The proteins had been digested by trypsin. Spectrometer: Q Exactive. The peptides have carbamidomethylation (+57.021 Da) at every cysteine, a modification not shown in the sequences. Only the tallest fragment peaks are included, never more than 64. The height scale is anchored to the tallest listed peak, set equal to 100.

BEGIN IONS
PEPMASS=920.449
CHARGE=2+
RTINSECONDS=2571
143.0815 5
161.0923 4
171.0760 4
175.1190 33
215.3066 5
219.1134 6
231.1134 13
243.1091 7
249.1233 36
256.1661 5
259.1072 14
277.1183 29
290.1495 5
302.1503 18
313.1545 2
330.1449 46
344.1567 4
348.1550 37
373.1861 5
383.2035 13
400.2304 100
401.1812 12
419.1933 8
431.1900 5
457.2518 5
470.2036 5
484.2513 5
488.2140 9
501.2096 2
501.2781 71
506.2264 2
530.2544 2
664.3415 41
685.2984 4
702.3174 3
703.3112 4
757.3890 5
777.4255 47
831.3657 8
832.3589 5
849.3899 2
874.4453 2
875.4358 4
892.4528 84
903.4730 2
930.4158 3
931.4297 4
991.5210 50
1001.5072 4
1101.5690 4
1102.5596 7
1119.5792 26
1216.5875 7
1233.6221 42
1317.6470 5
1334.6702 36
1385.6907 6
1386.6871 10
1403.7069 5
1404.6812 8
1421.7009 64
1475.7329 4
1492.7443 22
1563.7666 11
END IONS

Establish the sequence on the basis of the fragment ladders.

At charge 2+, a precursor m/z of 920.449 gives a neutral mass of 1838.883 Da.

y series read C-terminus first; origin at water plus a proton (19.018):
y1 175.1190: +156.1012 = R
y3 400.2304: +225.1114 = a gap (could be P + Q, in either order)
y4 501.2781: +101.0477 = T
y5 664.3415: +163.0634 = Y
y6 777.4255: +113.0840 = L/I
y7 892.4528: +115.0273 = D
y8 991.5210: +99.0682 = V
y9 1119.5792: +128.0582 = Q
y10 1233.6221: +114.0429 = N
y11 1334.6702: +101.0481 = T
y12 1421.7009: +87.0307 = S
y13 1492.7443: +71.0434 = A
y14 1563.7666: +71.0223 = A
From the final y ion to the whole peptide (MH+): 276.12 = a gap (could be E + F, in either order)

b series, read from the N-terminus, starting from a proton (1.007):
b2 277.1183: +276.1110 = a gap (could be E + F, in either order)
b3 348.1550: +71.0367 = A
b4 419.1933: +71.0383 = A
b5 506.2264: +87.0331 = S

Sequence with mass gaps: [276.1110]AASTNQVDLYT[225.1114]R. Any L could be I.

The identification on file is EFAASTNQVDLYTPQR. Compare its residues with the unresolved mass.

Gap 276.1110 -> EF (276.111)
Gap 225.1114 -> PQ (225.111)
Its calculated mass is 1838.880 Da, and the precursor gives 1838.883.

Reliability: high
Assignments:
| m/z | ion |
|---|---|
| 143.0815 | AA internal |
| 175.1190 | y(1) |
| 219.1134 | FA internal |
| 243.1091 | NQ internal |
| 249.1233 | a(2) |
| 259.1072 | b(2)-H2O |
| 277.1183 | b(2) |
| 290.1495 | FAA internal |
| 330.1449 | b(3)-H2O |
| 344.1567 | TNQ internal |
| 348.1550 | b(3) |
| 383.2035 | y(3)-NH3 |
| 400.2304 | y(3) |
| 401.1812 | b(4)-H2O |
| 419.1933 | b(4) |
| 431.1900 | STNQ internal |
| 484.2513 | y(4)-NH3 |
| 488.2140 | b(5)-H2O |
| 501.2781 | y(4) |
| 506.2264 | b(5) |
| 664.3415 | y(5) |
| 703.3112 | b(7)-H2O |
| 777.4255 | y(6) |
| 831.3657 | b(8)-H2O |
| 874.4453 | y(7)-H2O |
| 892.4528 | y(7) |
| 991.5210 | y(8) |
| 1101.5690 | y(9)-H2O |
| 1102.5596 | y(9)-NH3 |
| 1119.5792 | y(9) |
| 1216.5875 | y(10)-NH3 |
| 1233.6221 | y(10) |
| 1317.6470 | y(11)-NH3 |
| 1334.6702 | y(11) |
| 1404.6812 | y(12)-NH3 |
| 1421.7009 | y(12) |
| 1492.7443 | y(13) |
| 1563.7666 | y(14) |